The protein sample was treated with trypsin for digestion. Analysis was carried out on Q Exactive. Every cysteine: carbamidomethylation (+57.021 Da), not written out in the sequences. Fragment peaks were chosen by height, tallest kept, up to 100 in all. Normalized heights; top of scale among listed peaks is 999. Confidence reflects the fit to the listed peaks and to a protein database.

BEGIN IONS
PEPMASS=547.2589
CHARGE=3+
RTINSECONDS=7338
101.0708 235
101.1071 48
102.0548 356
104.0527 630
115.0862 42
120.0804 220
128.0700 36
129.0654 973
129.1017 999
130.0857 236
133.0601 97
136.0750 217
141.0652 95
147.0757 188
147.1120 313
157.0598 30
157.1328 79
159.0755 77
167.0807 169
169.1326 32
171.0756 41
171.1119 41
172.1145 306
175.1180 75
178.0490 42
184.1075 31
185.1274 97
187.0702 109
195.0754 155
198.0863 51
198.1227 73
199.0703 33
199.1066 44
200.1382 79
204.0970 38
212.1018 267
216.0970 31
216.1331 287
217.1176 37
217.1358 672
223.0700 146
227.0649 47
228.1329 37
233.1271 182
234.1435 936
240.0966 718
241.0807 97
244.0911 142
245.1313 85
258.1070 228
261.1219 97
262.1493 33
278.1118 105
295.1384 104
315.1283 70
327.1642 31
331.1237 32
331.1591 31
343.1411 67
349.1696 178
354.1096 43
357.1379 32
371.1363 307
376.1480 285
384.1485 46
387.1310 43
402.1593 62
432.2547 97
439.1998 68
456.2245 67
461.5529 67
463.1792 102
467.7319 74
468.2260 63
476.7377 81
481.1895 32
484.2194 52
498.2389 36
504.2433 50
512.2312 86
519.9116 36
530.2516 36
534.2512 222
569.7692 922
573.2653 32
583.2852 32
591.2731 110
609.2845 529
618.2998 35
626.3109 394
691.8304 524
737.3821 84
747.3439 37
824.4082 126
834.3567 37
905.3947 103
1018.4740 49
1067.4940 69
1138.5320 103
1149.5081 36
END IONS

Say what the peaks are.
101.0708	imm(Q)
101.1071	imm(K)
102.0548	a1
104.0527	imm(M)
129.1017	y1-18
130.0857	y1-17
136.0750	imm(Y)
147.1120	y1
157.1328	internal IA-28
159.0755	internal AD-28
185.1274	internal IA
187.0702	internal AD
198.0863	internal QS-18
216.0970	internal QS
216.1331	y2-18
217.1176	y2-17
217.1358	internal MI-28
233.1271	internal PY-28
234.1435	y2
240.0966	b2-18
241.0807	b2-17
244.0911	internal DQ
245.1313	internal MI
258.1070	b2
261.1219	internal PY
315.1283	internal ADQ
331.1237	internal DQS
331.1591	y3-18
349.1696	y3
371.1363	b3-18
376.1480	internal PYD
402.1593	internal ADQS
461.5529	y12^3+
463.1792	internal PYDS
467.7319	y8-18^2+
468.2260	y8-17^2+
476.7377	y8^2+
484.2194	b4-18
504.2433	y13^3+
512.2312	y4
534.2512	y9^2+
569.7692	y10^2+
573.2653	b5
591.2731	y5-18
609.2845	y5
626.3109	y11^2+
691.8304	y12^2+
737.3821	y6
747.3439	y13-17^2+
824.4082	y7
1067.4940	y9
1138.5320	y10

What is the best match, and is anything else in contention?
EQMIADQSKPYDSK, probability 0.99